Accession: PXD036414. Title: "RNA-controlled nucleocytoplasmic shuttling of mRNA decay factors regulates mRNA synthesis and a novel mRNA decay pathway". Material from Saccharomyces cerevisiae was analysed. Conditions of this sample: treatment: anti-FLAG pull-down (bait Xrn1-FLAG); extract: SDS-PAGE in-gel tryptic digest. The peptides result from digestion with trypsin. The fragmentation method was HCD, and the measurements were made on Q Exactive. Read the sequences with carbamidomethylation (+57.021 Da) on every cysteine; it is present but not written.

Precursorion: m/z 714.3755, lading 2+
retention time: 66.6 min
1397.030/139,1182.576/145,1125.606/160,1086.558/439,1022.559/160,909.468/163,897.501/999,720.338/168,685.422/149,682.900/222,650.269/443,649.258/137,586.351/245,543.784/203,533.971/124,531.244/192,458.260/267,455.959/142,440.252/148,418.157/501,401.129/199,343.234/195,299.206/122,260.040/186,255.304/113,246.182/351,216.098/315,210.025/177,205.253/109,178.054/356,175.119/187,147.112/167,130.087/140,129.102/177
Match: TNSDIPDVKPDVK
How sure: confident, 99%
PTMs: none; Formula: C61H102N16O23; Protein's organism: Saccharomyces cerevisiae; Residues the ladder does not order: T1-N2, P6-D7, P10-D11
Assignments: y1-H2O 129.102, y1-NH3 130.087, y1 147.112, b2 216.098, y2 246.182, b4-NH3 401.129, b4 418.157, y4-H2O 440.252, y4 458.260, b5 531.244, y5 586.351, y6 685.422, y8 897.501, y10 1125.606, b11 1182.576